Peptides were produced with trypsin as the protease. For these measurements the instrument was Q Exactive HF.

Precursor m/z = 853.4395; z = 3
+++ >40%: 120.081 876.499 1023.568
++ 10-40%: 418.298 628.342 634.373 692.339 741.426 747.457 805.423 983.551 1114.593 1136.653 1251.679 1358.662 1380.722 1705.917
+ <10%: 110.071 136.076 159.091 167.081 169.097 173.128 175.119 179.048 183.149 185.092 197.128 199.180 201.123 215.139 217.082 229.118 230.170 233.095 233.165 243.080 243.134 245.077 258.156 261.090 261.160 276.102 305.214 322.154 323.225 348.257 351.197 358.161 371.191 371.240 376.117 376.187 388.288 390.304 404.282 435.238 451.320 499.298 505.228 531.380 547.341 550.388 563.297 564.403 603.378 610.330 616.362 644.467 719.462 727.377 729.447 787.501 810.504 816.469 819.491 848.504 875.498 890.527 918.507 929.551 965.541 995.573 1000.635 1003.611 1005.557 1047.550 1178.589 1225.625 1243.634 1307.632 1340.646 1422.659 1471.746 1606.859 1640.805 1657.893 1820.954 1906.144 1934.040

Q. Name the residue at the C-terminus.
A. Arginine, R.

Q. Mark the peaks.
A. 175.12 y1+ | 322.15 y2+ | 435.24 y3+ | 563.30 y4+ | 692.34 y5+ | 805.42 y6+ | 918.51 y7+ | 1047.55 y8+ | 1178.59 y9+ | 1307.63 y10+ | 1422.66 y11+ | 418.30 b1+ | 547.34 b2+ | 634.37 b3+ | 747.46 b4+ | 876.50 b5+ | 1023.57 b6+ | 1136.65 b7+ | 1251.68 b8+ | 1380.72 b9+ | 1640.81 b11+ | 258.16 y2-CH4SO+ | 371.24 y3-CH4SO+ | 499.30 y4-CH4SO+ | 628.34 y5-CH4SO+ | 741.43 y6-CH4SO+ | 983.55 y8-CH4SO+ | 1114.59 y9-CH4SO+ | 1243.63 y10-CH4SO+ | 1358.66 y11-CH4SO+ | 1471.75 y12-CH4SO+ | 616.36 b3-H2O+ | 729.45 b4-H2O+ | 1005.56 b6-H2O+ | 390.30 a1+ | 719.46 a4+ | 848.50 a5+ | 995.57 a6+ | 173.13 internal SL-CO | 201.12 internal SL | 215.14 internal LE-CO | 217.08 internal ES | 229.12 internal LD | 233.10 internal EM-CO | 233.17 internal FL-CO | 243.08 internal EM-H2O | 243.13 internal LE | 245.08 internal DE | 261.09 internal EM | 261.16 internal FL | 358.16 internal LDE | 371.19 internal LEQ | 376.12 internal DEM | 376.19 internal FLD | 505.23 internal EFLD | 120.08 immonium F | 305.21 whole tag

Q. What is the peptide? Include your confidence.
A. (tmtpro)-IESLEFLDEMELLEQLM(ox)R
ID confidence: 99%